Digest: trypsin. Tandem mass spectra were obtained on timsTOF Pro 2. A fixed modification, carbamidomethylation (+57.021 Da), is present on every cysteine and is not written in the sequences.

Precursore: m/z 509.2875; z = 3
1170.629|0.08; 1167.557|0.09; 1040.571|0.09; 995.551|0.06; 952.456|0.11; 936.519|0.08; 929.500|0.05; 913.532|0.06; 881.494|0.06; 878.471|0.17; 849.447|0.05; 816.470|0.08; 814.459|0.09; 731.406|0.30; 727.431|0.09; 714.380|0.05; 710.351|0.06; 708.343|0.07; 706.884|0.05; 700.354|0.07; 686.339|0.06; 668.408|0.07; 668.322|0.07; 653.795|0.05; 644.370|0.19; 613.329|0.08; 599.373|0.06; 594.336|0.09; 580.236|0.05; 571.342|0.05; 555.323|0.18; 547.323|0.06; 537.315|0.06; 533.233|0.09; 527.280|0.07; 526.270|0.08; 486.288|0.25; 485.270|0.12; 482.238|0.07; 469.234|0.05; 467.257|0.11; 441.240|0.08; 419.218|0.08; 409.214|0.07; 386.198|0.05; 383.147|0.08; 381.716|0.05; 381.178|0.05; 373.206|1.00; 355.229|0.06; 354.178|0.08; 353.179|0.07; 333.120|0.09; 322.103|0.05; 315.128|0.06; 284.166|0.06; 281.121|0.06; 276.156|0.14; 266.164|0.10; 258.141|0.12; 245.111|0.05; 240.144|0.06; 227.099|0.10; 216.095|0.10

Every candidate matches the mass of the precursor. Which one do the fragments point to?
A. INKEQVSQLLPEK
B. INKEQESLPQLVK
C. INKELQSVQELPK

Best fit: A
Matches among the b and y ions: 12 for A, 5 for B and 5 for C.

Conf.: 99%
Fragment assignments:
ion	m/z
y2-H2O+	258.141
y2+	276.156
y3+	373.206
internal-KEQ	386.198
b4-H2O+	467.257
b4+	485.270
y4+	486.288
y5+	599.373
b5+	613.329
y12++	706.884
y6+	727.431
y7+	814.459
y8+	913.532
b9+	1040.571
y10+	1170.629
Likely interfering peptide: LTFDSSFSPNTGKK [z=3] - y6+ 644.370, y7+ 731.406, y8+ 878.471, y11+ 1167.557